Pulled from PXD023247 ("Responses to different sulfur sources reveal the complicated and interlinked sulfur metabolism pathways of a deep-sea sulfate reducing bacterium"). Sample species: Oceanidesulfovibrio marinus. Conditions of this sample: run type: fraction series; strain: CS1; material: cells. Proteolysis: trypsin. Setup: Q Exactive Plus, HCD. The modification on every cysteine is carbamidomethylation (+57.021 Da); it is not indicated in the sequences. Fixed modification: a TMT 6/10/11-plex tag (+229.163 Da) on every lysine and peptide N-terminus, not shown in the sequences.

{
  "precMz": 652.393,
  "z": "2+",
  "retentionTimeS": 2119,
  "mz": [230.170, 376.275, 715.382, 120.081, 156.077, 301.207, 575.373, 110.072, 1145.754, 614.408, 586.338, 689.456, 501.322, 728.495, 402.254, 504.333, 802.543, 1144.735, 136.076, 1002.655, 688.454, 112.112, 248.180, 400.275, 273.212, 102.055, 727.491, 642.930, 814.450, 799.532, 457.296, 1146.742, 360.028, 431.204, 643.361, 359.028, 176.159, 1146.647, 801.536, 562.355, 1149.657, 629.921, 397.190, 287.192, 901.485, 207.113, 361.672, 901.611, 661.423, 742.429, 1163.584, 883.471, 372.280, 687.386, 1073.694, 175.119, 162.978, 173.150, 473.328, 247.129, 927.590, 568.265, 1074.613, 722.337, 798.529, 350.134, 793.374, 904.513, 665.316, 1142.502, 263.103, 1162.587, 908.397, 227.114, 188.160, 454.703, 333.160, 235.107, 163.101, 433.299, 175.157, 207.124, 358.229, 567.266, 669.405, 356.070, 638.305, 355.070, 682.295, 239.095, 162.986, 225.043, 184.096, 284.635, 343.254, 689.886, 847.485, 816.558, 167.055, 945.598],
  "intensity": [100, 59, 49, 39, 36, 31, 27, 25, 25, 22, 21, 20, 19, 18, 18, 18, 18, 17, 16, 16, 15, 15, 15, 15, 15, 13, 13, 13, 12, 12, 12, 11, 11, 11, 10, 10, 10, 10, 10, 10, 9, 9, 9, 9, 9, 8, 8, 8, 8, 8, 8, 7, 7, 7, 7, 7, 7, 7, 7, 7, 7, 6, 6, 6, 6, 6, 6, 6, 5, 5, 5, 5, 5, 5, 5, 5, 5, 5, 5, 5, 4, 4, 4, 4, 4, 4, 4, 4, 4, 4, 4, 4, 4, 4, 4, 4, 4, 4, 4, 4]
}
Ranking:
1) GLGGEVWK (fairly high, 90%)
Formula: C55[13C]8H100N12[15N]2O15; Calculated monoisotopic mass: 1302.7702 Da; Intensity explained: 22%; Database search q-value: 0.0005; Source protein: Proline/glycine betaine ABC transporter permease (DQK91_03145, A0A6P1ZMT7); Species: Oceanidesulfovibrio marinus; Observed mass: 1302.771 Da; Stretches of unproven order: G4-E5
Peaks accounted for: {"376.275": "y1+", "562.355": "y2+", "661.423": "y3+", "847.485": "y5+", "904.513": "y6+", "287.192": "b1+", "400.275": "b2+", "457.296": "b3+", "643.361": "b5+", "742.429": "b6+", "372.280": "a2+", "102.055": "Imm-E", "230.170": "intact tag"}
Another precursor seems to contribute: ATVLLAQK, charge 2, m/z 651.43; its peaks: b2+ 402.254, b3+ 501.322, y2+ 504.333, y3+ 575.373, b4+ 614.408, y4+ 688.454, b5+ 727.491, b6+ 798.529, y5+ 801.536